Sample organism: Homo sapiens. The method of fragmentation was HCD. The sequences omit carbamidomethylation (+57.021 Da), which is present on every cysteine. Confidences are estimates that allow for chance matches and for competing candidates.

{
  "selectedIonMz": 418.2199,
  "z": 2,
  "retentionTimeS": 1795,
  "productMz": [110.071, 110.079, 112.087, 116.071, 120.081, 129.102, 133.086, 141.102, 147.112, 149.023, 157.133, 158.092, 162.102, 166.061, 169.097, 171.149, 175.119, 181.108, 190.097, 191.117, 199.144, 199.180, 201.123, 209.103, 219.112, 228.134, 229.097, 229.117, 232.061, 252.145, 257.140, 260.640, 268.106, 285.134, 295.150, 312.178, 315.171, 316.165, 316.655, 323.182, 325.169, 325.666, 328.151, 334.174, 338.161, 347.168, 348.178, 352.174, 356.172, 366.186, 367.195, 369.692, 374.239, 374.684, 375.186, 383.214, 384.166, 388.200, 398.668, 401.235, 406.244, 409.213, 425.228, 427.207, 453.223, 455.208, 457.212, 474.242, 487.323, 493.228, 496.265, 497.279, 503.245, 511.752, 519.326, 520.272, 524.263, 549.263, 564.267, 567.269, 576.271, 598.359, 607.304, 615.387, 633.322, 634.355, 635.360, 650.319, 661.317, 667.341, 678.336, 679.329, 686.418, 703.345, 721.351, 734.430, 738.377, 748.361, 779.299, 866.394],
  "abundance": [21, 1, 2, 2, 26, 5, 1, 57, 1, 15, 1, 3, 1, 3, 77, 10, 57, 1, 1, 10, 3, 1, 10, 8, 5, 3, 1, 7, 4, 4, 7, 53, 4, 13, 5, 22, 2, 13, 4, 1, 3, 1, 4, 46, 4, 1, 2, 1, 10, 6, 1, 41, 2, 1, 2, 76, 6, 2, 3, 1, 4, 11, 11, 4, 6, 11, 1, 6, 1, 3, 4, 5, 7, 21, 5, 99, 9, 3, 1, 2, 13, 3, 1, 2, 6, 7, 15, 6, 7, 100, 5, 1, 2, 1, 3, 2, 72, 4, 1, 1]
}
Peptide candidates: {"PAFHAHR": "firm"}
Modifications: none
Theoretical neutral mass: 834.4249 Da
Cleavages seen: 6 of 6
Residues the ladder does not order: none
Fragment assignments: 110.071 (Imm-H), 112.087 (Imm-R-NH3), 120.081 (Imm-F), 141.102 (a2), 158.092 (y1-NH3), 169.097 (b2), 175.119 (y1), 181.108 (internal HA-CO), 191.117 (internal AF-CO), 209.103 (internal HA), 219.112 (internal AF), 257.140 (internal FH-CO), 260.640 (y4^2+), 285.134 (internal FH), 295.150 (y2-NH3), 312.178 (y2), 316.165 (b3), 334.174 (y5^2+), 356.172 (internal AFH), 366.186 (y3-NH3), 369.692 (y6^2+), 383.214 (y3), 409.213 (p-H2O^2+), 425.228 (a4), 427.207 (internal AFHA), 453.223 (b4), 493.228 (internal FHAH), 496.265 (a5), 503.245 (y4-NH3), 520.272 (y4), 524.263 (b5), 633.322 (a6), 650.319 (y5-NH3), 661.317 (b6), 667.341 (y5), 721.351 (y6-NH3), 738.377 (y6)